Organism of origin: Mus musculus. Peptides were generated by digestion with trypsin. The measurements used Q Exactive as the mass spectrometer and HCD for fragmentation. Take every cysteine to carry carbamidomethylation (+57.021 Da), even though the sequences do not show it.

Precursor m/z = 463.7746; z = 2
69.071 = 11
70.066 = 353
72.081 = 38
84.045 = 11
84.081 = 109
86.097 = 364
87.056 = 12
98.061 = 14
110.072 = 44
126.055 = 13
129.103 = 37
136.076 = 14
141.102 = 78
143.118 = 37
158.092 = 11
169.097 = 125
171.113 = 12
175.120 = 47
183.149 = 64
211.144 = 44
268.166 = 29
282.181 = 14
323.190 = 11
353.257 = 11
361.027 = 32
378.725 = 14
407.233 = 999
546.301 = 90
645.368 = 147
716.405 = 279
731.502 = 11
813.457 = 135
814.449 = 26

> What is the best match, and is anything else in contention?
IPAVK(+114.04)ER, probability 99%

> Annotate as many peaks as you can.
70.066 [immonium P], 72.081 [immonium V], 84.045 [immonium E-H2O], 86.097 [immonium L/I], 141.102 [PA-CO internal], 143.118 [AV-CO internal], 158.092 [y1-NH3], 169.097 [PA internal], 171.113 [AV internal], 175.120 [y1], 183.149 [a2], 211.144 [b2], 268.166 [PAV internal], 282.181 [b3], 323.190 [y4^2], 407.233 [y6^2], 546.301 [y3], 645.368 [y4], 716.405 [y5], 813.457 [y6]

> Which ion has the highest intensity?
The ion at m/z 407.233 is y6^2, corresponding to the last 6 residues (PAVKER), charge 2+.

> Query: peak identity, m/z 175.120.
m/z 175.120: y1, the last residue (R), charge 1+.